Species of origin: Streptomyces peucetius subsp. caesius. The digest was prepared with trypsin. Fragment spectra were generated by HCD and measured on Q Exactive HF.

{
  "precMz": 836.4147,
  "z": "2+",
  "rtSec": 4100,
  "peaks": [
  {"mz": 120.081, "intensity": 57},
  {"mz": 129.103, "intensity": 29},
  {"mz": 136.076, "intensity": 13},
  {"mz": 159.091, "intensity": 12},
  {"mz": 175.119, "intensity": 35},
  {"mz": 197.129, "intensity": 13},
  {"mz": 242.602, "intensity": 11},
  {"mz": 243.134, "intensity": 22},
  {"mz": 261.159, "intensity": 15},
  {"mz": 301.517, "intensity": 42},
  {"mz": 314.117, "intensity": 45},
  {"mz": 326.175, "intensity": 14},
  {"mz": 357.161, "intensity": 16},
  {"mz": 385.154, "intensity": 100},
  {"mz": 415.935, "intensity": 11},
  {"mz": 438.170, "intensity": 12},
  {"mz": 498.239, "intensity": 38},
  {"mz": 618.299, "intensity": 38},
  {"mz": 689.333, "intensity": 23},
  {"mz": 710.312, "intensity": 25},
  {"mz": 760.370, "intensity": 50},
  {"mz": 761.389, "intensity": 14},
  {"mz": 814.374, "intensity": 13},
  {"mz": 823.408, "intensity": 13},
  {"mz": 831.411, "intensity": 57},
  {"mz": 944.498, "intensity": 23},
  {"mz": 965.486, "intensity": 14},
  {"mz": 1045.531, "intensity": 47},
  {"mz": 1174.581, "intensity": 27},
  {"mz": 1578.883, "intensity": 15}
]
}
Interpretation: C[Pyro-carbamidomethyl]LGALETLAAAGAWER (0.70)
Neutral mass: 1670.815 Da
Fragment assignments: imm W = 159.091, y1 = 175.119, int LE = 243.134, b3 = 314.117, a4 = 357.161, b4 = 385.154, b5 = 498.239, y5 = 618.299, y6 = 689.333, b7-H2O = 710.312, y7 = 760.370, y8-NH3 = 814.374, b8-H2O = 823.408, y8 = 831.411, y9 = 944.498, b10-H2O = 965.486, y10 = 1045.531, y11 = 1174.581